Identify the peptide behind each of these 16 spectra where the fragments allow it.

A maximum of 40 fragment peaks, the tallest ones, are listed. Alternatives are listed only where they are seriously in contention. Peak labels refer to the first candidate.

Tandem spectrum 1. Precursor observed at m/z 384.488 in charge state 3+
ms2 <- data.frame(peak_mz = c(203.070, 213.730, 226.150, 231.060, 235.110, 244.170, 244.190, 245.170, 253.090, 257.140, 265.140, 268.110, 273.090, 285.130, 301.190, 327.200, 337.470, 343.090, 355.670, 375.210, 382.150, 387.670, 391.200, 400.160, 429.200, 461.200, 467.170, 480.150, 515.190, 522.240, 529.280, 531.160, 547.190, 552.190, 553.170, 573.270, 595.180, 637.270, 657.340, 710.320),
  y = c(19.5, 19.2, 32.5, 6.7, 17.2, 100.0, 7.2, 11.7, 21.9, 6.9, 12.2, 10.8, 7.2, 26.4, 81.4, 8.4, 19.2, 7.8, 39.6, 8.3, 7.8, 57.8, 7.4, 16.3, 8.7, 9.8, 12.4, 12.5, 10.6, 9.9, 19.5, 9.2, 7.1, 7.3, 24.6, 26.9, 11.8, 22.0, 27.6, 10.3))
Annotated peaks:
- a2+, 203.070
- b2+, 231.060
- y2+, 244.170
- y3-CH4SO+, 327.200
- y6-CH4SO++, 355.670
- y6++, 387.670
- y3+, 391.200
- internal-DFH, 400.160
- y7-CH4SO++, 429.200
- y7++, 461.200
- b4+, 515.190
- y4+, 522.240
- y5-CH4SO+, 573.270
- y5+, 637.270
Peptide call: DDFHDMM[Oxidation]PK
Assignment confidence: 75%
Close rivals: DDFHDM[Oxidation]MPK (prob. 25%)
Too few site-determining ions to place the modification firmly.

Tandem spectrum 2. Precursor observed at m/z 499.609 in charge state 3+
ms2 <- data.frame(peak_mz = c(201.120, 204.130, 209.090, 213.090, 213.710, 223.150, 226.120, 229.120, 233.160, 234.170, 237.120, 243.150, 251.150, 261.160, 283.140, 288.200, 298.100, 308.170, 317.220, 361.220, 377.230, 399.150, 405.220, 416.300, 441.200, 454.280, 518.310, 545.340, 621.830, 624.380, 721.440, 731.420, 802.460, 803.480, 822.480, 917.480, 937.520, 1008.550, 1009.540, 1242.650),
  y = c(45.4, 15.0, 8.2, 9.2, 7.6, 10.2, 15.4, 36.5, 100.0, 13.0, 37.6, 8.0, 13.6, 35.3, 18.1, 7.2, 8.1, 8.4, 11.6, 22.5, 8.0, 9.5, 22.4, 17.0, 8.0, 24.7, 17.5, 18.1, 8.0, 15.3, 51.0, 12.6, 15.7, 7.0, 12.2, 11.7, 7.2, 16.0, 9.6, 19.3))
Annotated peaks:
- b2-H2O+, 243.150
- b2+, 261.160
- internal-GIH, 308.170
- y3+, 317.220
- y7++, 361.220
- y4+, 454.280
- internal-PGIHI, 518.310
- y6+, 624.380
- y7+, 721.440
- y8+, 822.480
- y9+, 937.520
- y10+, 1008.550
Peptide call: FIVEADTPGIHIGK
Assignment confidence: 99%
Termini: one end was not made by the enzyme

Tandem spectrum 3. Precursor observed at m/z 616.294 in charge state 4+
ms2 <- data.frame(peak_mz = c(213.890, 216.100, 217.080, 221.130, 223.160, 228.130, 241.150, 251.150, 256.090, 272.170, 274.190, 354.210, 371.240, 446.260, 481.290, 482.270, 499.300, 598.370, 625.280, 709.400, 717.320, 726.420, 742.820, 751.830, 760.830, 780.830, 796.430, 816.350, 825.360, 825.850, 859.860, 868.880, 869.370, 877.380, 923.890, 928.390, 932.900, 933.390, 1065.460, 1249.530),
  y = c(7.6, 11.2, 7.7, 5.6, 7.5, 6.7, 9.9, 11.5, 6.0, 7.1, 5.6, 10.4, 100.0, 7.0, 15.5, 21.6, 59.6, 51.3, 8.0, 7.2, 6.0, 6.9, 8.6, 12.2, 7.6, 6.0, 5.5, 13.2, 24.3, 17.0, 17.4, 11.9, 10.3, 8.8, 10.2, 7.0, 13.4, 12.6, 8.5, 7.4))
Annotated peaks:
- internal-SQ, 216.100
- internal-DT, 217.080
- internal-LH, 251.150
- b3-H2O+, 256.090
- y2+, 274.190
- y3-NH3+, 354.210
- y3+, 371.240
- y4-H2O+, 481.290
- y4-NH3+, 482.270
- y4+, 499.300
- y5+, 598.370
- b12++, 625.280
- y6-NH3+, 709.400
- b14++, 717.320
- y6+, 726.420
- b15-H2O++, 751.830
- b15++, 760.830
- y7-NH3+, 796.430
- b16-H2O++, 816.350
- b16++, 825.360
- b17-H2O++, 859.860
- b17++, 868.880
- b18-H2O++, 923.890
- b9+, 928.390
- b18++, 932.900
- b10+, 1065.460
- b12+, 1249.530
Peptide call: ASDTSDTLHHPSPSSESQVQPVR
Assignment confidence: 99%
Termini: one end was not made by the enzyme

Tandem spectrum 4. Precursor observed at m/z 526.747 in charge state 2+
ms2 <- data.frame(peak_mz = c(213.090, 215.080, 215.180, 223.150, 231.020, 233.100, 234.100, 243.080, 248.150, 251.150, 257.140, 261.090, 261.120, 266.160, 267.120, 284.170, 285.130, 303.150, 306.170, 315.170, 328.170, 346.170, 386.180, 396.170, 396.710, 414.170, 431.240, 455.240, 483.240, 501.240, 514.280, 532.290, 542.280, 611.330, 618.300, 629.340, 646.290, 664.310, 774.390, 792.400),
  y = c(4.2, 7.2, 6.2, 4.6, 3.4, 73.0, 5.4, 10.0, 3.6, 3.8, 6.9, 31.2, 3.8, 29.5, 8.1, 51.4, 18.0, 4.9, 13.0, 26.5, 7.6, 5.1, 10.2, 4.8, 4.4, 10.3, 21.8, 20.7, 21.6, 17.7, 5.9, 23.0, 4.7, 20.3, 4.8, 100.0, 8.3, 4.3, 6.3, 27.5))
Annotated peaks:
- a2+, 233.100
- b2-H2O+, 243.080
- b2+, 261.090
- y2-H2O+, 266.160
- y2+, 284.170
- y5-H2O++, 306.170
- y5++, 315.170
- internal-TFH, 386.180
- y6++, 396.710
- y3+, 431.240
- y4-H2O+, 514.280
- y4+, 532.290
- y5-H2O+, 611.330
- y5+, 629.340
- y6-H2O+, 774.390
- y6+, 792.400
Peptide call: EMYPTFHK
Assignment confidence: 99%
Termini: one end was not made by the enzyme

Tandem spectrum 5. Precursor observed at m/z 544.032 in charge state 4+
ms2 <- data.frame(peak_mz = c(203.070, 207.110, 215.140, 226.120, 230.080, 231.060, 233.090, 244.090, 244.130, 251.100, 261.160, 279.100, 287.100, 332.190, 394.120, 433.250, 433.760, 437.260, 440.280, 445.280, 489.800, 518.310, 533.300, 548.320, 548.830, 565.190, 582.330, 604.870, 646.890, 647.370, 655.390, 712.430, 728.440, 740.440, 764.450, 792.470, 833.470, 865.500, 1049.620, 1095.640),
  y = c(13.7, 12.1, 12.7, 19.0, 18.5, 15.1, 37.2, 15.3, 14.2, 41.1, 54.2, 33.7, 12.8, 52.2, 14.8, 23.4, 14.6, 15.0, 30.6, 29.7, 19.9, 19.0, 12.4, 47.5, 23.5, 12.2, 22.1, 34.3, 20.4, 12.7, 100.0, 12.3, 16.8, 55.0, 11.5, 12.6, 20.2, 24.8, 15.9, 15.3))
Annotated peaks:
- internal-IT, 215.140
- internal-DD, 231.060
- internal-GEG, 244.090
- y2-NH3+, 244.130
- a2+, 251.100
- y2+, 261.160
- b2+, 279.100
- internal-DNG, 287.100
- y3+, 332.190
- b3+, 394.120
- y11+++, 437.260
- y4+, 445.280
- internal-TIFR, 518.310
- y9++, 548.320
- b5+, 565.190
- y5+, 582.330
- y10++, 604.870
- y11-NH3++, 646.890
- y11++, 655.390
- y13++, 740.440
- y7+, 792.470
- y15++, 833.470
- y9+, 1095.640
Peptide call: YDDNGEGITIFRPLHLANK
Assignment confidence: 99%
Termini: one end was not made by the enzyme

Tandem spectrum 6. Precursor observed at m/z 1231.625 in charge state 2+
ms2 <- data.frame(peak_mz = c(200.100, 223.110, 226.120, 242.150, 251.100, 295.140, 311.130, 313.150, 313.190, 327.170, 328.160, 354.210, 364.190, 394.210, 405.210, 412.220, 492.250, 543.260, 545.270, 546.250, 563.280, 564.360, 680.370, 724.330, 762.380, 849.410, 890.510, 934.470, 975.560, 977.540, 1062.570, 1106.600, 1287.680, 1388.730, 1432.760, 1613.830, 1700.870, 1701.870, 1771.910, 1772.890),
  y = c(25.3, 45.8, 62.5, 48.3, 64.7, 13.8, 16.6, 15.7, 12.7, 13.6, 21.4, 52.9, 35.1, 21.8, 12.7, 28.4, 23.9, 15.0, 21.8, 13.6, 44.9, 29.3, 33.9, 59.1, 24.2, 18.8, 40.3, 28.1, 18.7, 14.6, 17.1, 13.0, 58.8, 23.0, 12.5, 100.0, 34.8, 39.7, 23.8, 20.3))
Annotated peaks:
- a2+, 223.110
- internal-PQ, 226.120
- internal-LQ, 242.150
- b2+, 251.100
- internal-PQS-H2O, 295.140
- internal-PQS, 313.150
- internal-LQA, 313.190
- internal-QAQ, 328.160
- b3+, 364.190
- internal-PQSV, 412.220
- b4+, 492.250
- internal-PQSVM, 543.260
- b5-H2O+, 545.270
- b5-NH3+, 546.250
- b5+, 563.280
- y6+, 724.330
- b7+, 762.380
- b8+, 849.410
- y8+, 934.470
- y9+, 1062.570
- y11+, 1287.680
- y12+, 1388.730
- y15+, 1613.830
- y16+, 1700.870
- y16+ iso1, 1701.870
- y17+, 1771.910
Peptide call: SYLQAQASPGATPQKPLPQSVMY
Assignment confidence: 99%
Termini: one end was not made by the enzyme

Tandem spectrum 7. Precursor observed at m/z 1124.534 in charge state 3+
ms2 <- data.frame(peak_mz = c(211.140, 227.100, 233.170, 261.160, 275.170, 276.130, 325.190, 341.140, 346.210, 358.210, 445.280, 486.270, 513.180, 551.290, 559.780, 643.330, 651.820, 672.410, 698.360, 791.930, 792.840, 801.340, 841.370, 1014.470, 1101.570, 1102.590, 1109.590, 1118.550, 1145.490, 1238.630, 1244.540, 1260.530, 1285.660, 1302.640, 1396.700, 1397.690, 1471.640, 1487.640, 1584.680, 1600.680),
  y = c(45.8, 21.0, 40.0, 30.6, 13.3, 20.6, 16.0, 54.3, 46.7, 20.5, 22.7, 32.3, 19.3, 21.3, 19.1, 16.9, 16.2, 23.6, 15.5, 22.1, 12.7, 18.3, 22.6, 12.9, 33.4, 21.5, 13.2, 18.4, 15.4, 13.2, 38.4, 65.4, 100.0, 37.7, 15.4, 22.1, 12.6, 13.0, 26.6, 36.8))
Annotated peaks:
- b2+, 261.160
- y2+, 275.170
- internal-NPL, 325.190
- y3+, 346.210
- internal-PLF, 358.210
- y4+, 445.280
- internal-PLFQ, 486.270
- y10++, 551.290
- y12++, 643.330
- y6+, 672.410
- y13-H2O++, 698.360
- y10+, 1101.570
- b9+, 1145.490
- b10+, 1260.530
- y12+, 1285.660
- y13-NH3+, 1396.700
- b13+, 1600.680
Peptide call: FILDGWHEM[Oxidation]DPENPLFQPSPSMNNLVAQK isolated at M+1
Assignment confidence: 90%

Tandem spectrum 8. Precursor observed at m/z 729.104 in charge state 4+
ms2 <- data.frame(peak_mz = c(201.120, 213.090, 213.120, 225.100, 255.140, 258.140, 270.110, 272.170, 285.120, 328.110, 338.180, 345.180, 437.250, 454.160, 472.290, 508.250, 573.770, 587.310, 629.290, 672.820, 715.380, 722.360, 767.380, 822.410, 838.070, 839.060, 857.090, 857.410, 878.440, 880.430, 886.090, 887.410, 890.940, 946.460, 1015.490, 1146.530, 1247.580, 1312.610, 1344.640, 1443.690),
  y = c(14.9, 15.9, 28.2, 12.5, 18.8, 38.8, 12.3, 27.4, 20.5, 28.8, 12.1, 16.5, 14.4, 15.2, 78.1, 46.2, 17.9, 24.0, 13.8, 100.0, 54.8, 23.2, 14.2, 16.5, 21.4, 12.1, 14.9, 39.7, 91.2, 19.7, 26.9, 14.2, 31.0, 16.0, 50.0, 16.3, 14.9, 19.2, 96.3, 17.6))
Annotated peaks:
- b3+, 258.140
- internal-GPD, 270.110
- y2+, 272.170
- internal-HSI, 338.180
- b4+, 345.180
- internal-HSIV, 437.250
- y4+, 472.290
- y8++, 508.250
- y9++, 573.770
- y5+, 587.310
- y11++, 672.820
- y6+, 715.380
- y12++, 722.360
- y19+++, 767.380
- y14++, 822.410
- y21+++, 838.070
- y22+++, 857.090
- y7+, 878.440
- y23+++, 886.090
- y15++, 890.940
- y16-NH3++, 946.460
- y8+, 1015.490
- y9+, 1146.530
- y10+, 1247.580
- b24-H2O++, 1312.610
- y11+, 1344.640
- y12+, 1443.690
Peptide call: SAVSGPDDYLQHSIVPTMHYQDSLPR
Assignment confidence: 99%
Termini: one end was not made by the enzyme

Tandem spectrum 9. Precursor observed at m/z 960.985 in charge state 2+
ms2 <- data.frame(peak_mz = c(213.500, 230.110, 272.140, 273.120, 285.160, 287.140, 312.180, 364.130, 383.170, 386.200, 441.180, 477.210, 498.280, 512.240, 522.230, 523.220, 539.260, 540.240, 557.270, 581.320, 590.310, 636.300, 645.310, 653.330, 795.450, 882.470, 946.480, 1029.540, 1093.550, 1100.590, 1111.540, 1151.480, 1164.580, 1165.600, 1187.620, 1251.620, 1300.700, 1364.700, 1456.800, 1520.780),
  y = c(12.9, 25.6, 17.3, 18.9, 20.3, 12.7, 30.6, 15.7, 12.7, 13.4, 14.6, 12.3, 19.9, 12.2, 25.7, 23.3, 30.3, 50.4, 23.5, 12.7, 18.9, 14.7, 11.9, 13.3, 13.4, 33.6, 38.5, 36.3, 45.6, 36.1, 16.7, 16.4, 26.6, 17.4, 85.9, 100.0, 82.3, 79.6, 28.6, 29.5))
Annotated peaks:
- b3+, 273.120
- y2+, 312.180
- b4-H2O+, 383.170
- y4+, 498.280
- b6-H2O+, 539.260
- b6-NH3+, 540.240
- b6+, 557.270
- y5-CH4SO+, 581.320
- y5+, 645.310
- b7-NH3+, 653.330
- y7-CH4SO+, 795.450
- y8+, 946.480
- y9+, 1093.550
- y10-CH4SO+, 1100.590
- y10+, 1164.580
- y11-CH4SO+, 1187.620
- y11+, 1251.620
- y12-CH4SO+, 1300.700
- y12+, 1364.700
- y14-CH4SO+, 1456.800
- y14+, 1520.780
Peptide call: GNTQGVISAFSTIM[Oxidation]SVHR
Assignment confidence: 99%
Termini: one end was not made by the enzyme

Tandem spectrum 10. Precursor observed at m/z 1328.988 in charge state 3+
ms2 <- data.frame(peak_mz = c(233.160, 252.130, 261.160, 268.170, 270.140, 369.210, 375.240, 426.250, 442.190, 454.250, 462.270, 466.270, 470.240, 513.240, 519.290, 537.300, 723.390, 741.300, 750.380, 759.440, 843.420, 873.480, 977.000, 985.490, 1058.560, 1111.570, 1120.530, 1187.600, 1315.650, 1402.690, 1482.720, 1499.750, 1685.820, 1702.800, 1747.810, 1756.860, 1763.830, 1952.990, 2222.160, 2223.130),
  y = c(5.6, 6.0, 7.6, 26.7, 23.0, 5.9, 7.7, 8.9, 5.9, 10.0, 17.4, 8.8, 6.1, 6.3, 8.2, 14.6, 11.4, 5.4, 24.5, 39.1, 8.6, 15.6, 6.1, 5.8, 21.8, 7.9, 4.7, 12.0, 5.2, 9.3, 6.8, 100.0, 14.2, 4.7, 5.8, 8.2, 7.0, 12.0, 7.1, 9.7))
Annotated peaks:
- b2+, 261.160
- y3+, 375.240
- internal-PVAW, 454.250
- y4+, 462.270
- internal-PATPV, 466.270
- y14++, 750.380
- y7+, 759.440
- y15++, 843.420
- y8+, 873.480
- y18++, 977.000
- y10+, 1058.560
- y21++, 1111.570
- y11+, 1187.600
- y12+, 1315.650
- y13+, 1402.690
- y14-NH3+, 1482.720
- y14+, 1499.750
- y15+, 1685.820
- y16+, 1756.860
- b16+, 1763.830
- y18+, 1952.990
- y21+, 2222.160
Peptide call: LFATEATSDW[Oxidation]LNANNVPATPVAWPSQEGQNPSLSSIR
Assignment confidence: 35%

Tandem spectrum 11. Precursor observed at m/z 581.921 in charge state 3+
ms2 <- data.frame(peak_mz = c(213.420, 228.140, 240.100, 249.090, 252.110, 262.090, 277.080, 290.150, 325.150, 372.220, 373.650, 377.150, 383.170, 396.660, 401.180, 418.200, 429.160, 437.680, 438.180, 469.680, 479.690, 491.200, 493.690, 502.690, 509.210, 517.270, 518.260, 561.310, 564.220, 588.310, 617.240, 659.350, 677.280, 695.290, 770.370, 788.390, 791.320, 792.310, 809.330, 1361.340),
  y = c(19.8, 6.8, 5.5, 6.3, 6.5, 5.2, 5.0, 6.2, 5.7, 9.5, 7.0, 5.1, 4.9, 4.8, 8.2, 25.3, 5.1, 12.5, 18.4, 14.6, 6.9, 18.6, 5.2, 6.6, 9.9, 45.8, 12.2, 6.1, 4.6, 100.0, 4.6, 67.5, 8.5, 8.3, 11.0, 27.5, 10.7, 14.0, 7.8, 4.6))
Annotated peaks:
- b2-H2O+, 240.100
- internal-HN, 252.110
- y2+, 290.150
- b3-H2O+, 377.150
- b6-NH3++, 396.660
- y3-NH3+, 401.180
- y3+, 418.200
- b7-H2O++, 469.680
- b4-H2O+, 491.200
- b4+, 509.210
- y4+, 517.270
- y5+, 588.310
- y6+, 659.350
- b5-H2O+, 677.280
- b5+, 695.290
- y7-H2O+, 770.370
- y7+, 788.390
- b6-H2O+, 791.320
- b6-NH3+, 792.310
- b6+, 809.330
Peptide call: EQHNWNM[Oxidation]EAAVQDR
Assignment confidence: 99%
Termini: one end was not made by the enzyme

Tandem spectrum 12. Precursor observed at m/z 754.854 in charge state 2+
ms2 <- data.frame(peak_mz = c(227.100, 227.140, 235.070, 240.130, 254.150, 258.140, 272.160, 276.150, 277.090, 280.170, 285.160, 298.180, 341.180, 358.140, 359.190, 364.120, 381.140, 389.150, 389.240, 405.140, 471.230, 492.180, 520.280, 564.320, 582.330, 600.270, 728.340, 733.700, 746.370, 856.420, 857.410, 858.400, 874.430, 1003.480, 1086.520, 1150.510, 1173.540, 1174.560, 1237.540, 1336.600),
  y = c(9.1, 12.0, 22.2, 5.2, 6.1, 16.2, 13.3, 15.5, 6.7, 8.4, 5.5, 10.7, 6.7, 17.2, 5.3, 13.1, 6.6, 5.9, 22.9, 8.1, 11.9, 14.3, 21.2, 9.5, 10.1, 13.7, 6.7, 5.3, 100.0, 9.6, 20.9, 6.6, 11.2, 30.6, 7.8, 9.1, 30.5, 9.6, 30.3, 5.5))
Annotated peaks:
- internal-PE, 227.100
- b3-H2O+, 254.150
- y2-H2O+, 258.140
- b3+, 272.160
- y2+, 276.150
- b4-H2O+, 341.180
- internal-PEM, 358.140
- b4+, 359.190
- y3+, 389.240
- internal-M[Oxidation]EQ, 405.140
- y4+, 520.280
- internal-PEMLE, 600.270
- y6+, 746.370
- y7-H2O+, 856.420
- y7-NH3+, 857.410
- y7+, 874.430
- y8+, 1003.480
- y9+, 1150.510
- y10-CH4SO+, 1173.540
- y10+, 1237.540
- y11+, 1336.600
Peptide call: TAVSM[Oxidation]EQPEMLEK
Assignment confidence: 99%
Termini: one end was not made by the enzyme

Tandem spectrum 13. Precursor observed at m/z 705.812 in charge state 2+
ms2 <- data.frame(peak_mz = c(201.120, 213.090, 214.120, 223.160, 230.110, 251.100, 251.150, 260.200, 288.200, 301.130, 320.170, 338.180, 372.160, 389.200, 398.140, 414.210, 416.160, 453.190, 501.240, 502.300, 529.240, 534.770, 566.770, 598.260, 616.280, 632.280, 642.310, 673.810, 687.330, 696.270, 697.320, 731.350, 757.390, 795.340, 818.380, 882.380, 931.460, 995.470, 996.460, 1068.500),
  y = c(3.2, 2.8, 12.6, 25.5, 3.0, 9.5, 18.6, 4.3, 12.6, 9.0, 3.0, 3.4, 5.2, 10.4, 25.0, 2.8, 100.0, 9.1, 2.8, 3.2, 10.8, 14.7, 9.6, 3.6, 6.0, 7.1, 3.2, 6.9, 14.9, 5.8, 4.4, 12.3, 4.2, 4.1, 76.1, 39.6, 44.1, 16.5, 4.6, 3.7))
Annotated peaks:
- a2+, 251.100
- internal-HI, 251.150
- internal-YH, 301.130
- internal-HIS-H2O, 320.170
- internal-HIS, 338.180
- b3-H2O+, 398.140
- internal-YHI, 414.210
- b3+, 416.160
- y3+, 453.190
- b4+, 529.240
- y9-CH4SO++, 534.770
- y9++, 566.770
- b5-H2O+, 598.260
- b5+, 616.280
- y5-CH4SO+, 632.280
- parent-CH4SO++, 673.810
- y5+, 696.270
- b6-H2O+, 697.320
- y6-CH4SO+, 731.350
- y6+, 795.340
- y7-CH4SO+, 818.380
- y7+, 882.380
- y8-CH4SO+, 931.460
- y8+, 995.470
Peptide call: DYHISVQDM[Oxidation]MR
Assignment confidence: 65%
Close rivals: DYHISVQDMM[Oxidation]R (prob. 35%)
Too few site-determining ions to place the modification firmly.

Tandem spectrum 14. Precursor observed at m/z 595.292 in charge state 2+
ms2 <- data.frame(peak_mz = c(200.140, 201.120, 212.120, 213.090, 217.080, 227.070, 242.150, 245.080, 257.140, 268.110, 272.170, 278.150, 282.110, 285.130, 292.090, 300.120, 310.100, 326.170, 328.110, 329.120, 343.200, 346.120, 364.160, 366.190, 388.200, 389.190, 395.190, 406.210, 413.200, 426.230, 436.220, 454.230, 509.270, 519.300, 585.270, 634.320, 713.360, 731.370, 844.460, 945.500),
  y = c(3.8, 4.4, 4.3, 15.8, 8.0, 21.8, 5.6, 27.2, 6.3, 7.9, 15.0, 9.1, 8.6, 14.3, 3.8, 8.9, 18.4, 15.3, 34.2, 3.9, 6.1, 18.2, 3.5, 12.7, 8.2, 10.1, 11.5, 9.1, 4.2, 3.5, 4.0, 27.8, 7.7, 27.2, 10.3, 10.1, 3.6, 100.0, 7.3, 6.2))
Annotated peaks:
- a2+, 217.080
- b2-H2O+, 227.070
- internal-LQ, 242.150
- b2+, 245.080
- y2+, 278.150
- internal-LPD, 326.170
- b3-H2O+, 328.110
- b3+, 346.120
- y6++, 366.190
- y3-H2O+, 388.200
- y3-NH3+, 389.190
- y3+, 406.210
- internal-PDLQ, 454.230
- y4+, 519.300
- internal-PDLQM, 585.270
- y5+, 634.320
- y6-H2O+, 713.360
- y6+, 731.370
- y7+, 844.460
- y8+, 945.500
Peptide call: EDTLPDLQMK
Assignment confidence: 99%
Termini: one end was not made by the enzyme

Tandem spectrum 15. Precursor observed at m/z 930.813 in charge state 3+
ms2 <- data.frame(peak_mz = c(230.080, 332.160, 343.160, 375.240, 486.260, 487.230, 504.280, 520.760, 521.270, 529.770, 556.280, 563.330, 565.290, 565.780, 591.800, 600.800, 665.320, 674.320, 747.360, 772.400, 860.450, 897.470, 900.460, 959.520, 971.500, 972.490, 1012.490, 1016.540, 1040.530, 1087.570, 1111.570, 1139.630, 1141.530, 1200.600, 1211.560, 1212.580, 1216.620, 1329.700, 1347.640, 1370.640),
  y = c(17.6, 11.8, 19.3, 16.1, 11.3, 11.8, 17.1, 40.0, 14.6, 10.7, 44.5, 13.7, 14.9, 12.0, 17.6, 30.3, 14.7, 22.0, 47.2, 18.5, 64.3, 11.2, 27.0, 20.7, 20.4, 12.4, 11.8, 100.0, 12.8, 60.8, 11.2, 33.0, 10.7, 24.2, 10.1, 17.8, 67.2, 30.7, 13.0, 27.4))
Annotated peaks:
- b3-H2O+, 332.160
- y3+, 375.240
- b10++, 486.260
- b4+, 487.230
- y4+, 504.280
- b11-H2O++, 520.760
- b11++, 529.770
- b12-H2O++, 556.280
- b12++, 565.290
- b13-H2O++, 591.800
- b13++, 600.800
- b14-H2O++, 665.320
- b14++, 674.320
- y6+, 747.360
- b7+, 772.400
- y7+, 860.450
- b9+, 900.460
- y8+, 959.520
- b10+, 971.500
- y19-NH3++, 972.490
- y9+, 1016.540
- b11-H2O+, 1040.530
- y10+, 1087.570
- b12-H2O+, 1111.570
- b13+, 1200.600
- y11+, 1216.620
- y12+, 1329.700
- b14+, 1347.640
Peptide call: TTFHTLAGAASAAM[Oxidation]LLEAGVLNEETVR isolated at M+1
Assignment confidence: 99%

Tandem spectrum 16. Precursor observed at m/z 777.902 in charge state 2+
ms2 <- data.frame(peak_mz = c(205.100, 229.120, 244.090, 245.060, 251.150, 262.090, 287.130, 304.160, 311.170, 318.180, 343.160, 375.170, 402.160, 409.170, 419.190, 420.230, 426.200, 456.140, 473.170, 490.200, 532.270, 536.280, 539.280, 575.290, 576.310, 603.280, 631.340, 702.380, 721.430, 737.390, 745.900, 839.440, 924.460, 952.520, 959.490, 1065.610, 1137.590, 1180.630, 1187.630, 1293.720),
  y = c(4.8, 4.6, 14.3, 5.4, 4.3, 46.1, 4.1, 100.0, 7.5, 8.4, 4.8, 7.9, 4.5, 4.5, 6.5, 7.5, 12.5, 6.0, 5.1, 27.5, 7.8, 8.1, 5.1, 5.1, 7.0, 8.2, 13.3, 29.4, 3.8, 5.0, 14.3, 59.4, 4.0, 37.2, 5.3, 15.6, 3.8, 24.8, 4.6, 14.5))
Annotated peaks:
- internal-LD, 229.120
- b2-NH3+, 245.060
- internal-IH, 251.150
- b2+, 262.090
- y2-NH3+, 287.130
- y2+, 304.160
- b3-CH4SO+, 311.170
- b3+, 375.170
- y3-NH3+, 402.160
- y3+, 419.190
- y7++, 420.230
- b4-CH4SO+, 426.200
- b4-NH3+, 473.170
- b4+, 490.200
- y4+, 532.270
- b5-CH4SO+, 539.280
- a5+, 575.290
- b5+, 603.280
- y5+, 631.340
- y6+, 702.380
- parent-CH4SO++, 745.900
- y7+, 839.440
- b8+, 924.460
- y8+, 952.520
- y9+, 1065.610
- y10+, 1180.630
- y11+, 1293.720
Peptide call: NM[Oxidation]LDIIHAVIDER
Assignment confidence: 99%
Termini: one end was not made by the enzyme

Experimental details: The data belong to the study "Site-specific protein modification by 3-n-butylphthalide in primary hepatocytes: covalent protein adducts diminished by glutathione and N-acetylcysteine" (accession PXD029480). Sample origin: Rattus norvegicus. Peptides were produced with trypsin as the protease. The experiment used Q Exactive HF-X as its mass spectrometer.